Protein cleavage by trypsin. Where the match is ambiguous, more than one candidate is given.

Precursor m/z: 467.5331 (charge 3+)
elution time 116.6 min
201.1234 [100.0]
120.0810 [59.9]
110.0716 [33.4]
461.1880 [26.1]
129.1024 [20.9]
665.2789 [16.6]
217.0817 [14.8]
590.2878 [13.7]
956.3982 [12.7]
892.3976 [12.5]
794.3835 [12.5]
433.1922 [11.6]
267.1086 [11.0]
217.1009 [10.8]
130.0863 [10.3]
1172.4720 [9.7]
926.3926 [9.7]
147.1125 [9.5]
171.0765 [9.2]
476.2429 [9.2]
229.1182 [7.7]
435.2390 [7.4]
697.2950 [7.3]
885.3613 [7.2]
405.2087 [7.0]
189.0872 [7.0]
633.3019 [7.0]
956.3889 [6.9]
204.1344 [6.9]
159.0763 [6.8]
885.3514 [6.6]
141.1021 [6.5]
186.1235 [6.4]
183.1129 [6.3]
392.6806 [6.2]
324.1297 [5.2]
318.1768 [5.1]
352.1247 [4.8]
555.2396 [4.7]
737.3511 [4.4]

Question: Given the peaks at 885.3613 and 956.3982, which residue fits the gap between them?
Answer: Taking the difference yields 71.0369, in agreement with alanine (A), residue mass 71.0371.

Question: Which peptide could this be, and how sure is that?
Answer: DLTDAGMM[Oxidation]DC[Carbamidomethyl]KK
Reliability: very likely, 95%
Alternatives: DLTDAGM[Oxidation]MDC[Carbamidomethyl]KK [long shot, 5%]
Same sequence; the site is what is uncertain.

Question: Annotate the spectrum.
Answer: 147.1125: y1; 435.2390: y3; 697.2950: y5; 885.3613: y7; 956.3982: y8; 1172.4720: y10; 229.1182: b2; 129.1024: y1-H2O; 130.0863: y1-NH3; 633.3019: y5-CH4SO; 892.3976: y8-CH4SO; 555.2396: b6-H2O; 201.1234: a2

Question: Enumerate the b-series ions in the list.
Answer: b2.

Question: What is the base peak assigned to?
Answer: m/z 201.1234 corresponds to a2, i.e. the first 2 residues (DL), charge 1+, minus CO.

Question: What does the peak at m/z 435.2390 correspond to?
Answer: For m/z 435.2390, the assignment is y3: the last 3 residues (CKK), charge 1+.

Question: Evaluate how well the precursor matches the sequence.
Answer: Theoretical m/z 467.5333; mass error -0.5 ppm.